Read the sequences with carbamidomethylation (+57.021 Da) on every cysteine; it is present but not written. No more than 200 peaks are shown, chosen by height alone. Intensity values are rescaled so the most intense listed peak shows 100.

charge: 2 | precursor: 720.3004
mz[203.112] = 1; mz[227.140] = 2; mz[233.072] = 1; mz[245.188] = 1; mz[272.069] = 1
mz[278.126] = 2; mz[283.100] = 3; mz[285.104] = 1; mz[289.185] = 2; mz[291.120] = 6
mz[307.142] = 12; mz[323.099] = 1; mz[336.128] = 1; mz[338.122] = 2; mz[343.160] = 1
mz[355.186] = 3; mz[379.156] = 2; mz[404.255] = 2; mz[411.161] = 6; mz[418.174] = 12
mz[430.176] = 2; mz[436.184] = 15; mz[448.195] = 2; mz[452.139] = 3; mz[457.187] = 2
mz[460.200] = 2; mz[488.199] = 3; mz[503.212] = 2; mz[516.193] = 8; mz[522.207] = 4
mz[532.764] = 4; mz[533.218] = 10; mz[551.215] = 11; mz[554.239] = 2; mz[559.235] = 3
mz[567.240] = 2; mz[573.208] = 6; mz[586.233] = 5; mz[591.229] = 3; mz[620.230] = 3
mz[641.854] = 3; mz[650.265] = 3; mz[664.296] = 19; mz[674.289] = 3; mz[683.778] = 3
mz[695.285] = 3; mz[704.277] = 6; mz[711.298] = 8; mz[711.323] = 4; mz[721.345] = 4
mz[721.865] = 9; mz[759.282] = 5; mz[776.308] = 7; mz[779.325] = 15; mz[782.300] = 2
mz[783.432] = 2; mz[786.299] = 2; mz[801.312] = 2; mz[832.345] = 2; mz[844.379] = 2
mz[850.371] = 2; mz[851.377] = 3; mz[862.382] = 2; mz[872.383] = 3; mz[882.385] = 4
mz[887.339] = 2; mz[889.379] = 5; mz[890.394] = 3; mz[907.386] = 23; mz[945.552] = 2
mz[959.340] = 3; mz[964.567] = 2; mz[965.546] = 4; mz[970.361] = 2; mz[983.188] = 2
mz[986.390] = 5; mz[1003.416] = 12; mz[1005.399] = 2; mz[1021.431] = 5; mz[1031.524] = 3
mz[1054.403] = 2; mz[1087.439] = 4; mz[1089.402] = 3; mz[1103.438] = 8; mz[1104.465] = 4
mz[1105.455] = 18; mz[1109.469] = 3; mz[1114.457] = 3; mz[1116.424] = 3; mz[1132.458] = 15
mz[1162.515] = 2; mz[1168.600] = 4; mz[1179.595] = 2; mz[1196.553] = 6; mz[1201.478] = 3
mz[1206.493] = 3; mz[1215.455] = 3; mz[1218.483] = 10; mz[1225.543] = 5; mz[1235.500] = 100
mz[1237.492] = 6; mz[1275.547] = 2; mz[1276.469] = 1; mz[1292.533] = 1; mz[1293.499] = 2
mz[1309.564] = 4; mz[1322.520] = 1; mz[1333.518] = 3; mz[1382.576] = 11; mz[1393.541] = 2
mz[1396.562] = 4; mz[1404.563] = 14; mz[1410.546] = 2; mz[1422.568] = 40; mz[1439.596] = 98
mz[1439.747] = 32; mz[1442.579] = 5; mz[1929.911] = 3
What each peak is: 307.142 y2, 436.184 y3, 551.215 y4, 664.296 y5, 779.325 y6, 850.371 y7, 907.386 y8, 1021.431 y9, 1104.465 y10, 1235.500 y11, 1382.576 y12, 533.218 b5, 776.308 b8, 889.379 b9, 1293.499 b12, 418.174 y3-H2O, 832.345 y7-H2O, 1003.416 y9-H2O, 1087.439 y10-NH3, 1218.483 y11-NH3, 516.193 b5-NH3, 573.208 b6-NH3, 759.282 b8-NH3, 986.390 b10-H2O, 1116.424 b11-NH3, 1276.469 b12-NH3, 711.298 p-H2O²⁺, 1439.596 p
Best hit: GFMT(-18.01)NGADIDECK - 0.85
PTMs: dehydration on T4
Calculated mass: 1438.5857 Da
Backbone bonds with an ion: 12 of 12
From protein: Fibrillin-1 (FBN1, P35555)

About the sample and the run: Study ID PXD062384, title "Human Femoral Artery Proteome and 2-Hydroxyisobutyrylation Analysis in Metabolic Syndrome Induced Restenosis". The sample was prepared from Homo sapiens. Digest: trypsin. Acquisition was done on timsTOF Pro. Charge deconvolution was applied to those fragments whose charge was readable.